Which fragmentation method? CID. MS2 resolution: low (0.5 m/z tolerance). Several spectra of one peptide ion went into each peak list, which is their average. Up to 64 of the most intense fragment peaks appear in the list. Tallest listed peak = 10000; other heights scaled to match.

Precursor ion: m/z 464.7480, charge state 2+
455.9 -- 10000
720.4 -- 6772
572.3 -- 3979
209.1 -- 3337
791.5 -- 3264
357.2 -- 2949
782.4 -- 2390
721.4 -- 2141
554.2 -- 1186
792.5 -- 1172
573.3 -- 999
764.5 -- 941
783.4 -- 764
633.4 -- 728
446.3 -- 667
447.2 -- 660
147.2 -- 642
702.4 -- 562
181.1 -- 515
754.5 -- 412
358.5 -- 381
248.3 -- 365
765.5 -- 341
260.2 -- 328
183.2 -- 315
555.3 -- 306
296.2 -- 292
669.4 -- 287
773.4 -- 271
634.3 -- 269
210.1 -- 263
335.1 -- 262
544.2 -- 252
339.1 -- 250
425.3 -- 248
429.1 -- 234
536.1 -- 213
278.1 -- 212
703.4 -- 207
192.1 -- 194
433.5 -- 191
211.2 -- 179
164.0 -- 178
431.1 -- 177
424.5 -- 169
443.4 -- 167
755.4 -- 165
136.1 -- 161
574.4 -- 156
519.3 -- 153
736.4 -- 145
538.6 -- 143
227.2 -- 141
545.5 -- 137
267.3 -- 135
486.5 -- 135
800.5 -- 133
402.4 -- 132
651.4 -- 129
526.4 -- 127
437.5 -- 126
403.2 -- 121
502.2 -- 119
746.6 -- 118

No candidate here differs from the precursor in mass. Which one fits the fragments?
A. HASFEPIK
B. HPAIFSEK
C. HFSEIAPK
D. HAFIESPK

Answer: A

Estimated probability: 99%
What each peak is: {"147.2": "y1", "181.1": "a2", "209.1": "b2", "260.2": "y2", "278.1": "b3-H2O", "296.2": "b3", "357.2": "y3", "425.3": "b4-H2O", "455.9": "parent-H2O^2", "554.2": "b5-H2O", "555.3": "b5-H2O iso1", "572.3": "b5", "573.3": "b5 iso1", "633.4": "y5", "634.3": "y5 iso1", "669.4": "b6", "702.4": "y6-H2O", "720.4": "y6", "721.4": "y6 iso1", "754.5": "a7", "764.5": "b7-H2O", "765.5": "b7-H2O iso1", "773.4": "y7-H2O", "782.4": "b7", "783.4": "b7 iso1", "791.5": "y7", "792.5": "y7 iso1"}